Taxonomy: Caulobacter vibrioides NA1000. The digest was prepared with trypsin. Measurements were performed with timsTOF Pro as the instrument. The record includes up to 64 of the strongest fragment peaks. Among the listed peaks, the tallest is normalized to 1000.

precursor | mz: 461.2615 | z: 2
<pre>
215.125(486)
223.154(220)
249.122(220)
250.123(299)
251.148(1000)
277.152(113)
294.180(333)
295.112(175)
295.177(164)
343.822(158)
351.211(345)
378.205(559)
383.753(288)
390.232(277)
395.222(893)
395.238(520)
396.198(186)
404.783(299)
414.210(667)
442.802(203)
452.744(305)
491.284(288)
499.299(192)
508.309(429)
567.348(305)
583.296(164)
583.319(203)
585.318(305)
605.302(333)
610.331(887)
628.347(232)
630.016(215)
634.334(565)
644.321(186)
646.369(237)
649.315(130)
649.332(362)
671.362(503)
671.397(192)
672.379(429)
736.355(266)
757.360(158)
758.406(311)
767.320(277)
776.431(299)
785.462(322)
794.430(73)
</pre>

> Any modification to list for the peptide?
No modifications to list.

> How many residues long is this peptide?
Length: 7 residues.

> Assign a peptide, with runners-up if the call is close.
#1 HLYITFK (0.90)

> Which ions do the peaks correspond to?
b2+ at 251.15, y3+ at 395.22, b5-H2O+ at 610.33, b3+ at 414.21, y3-NH3+ at 378.21, y5+ at 671.36, y4+ at 508.31, y2+ at 294.18, precursor-NH3++ at 452.74, y4-NH3+ at 491.28, b5+ at 628.35, a2+ at 223.15, b3-H2O+ at 396.20, y2-NH3+ at 277.15

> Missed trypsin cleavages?
No missed sites.

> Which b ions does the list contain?
b2, b3 and b5.

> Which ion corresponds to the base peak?
m/z 251.148 = b2+; the first 2 residues (HL), charge 1+.

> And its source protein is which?
Adapter for ClpXP proteolysis of tmRNA-tagged proteins SspB (sspB, A0A0H3C8F2), residues 43 to 49.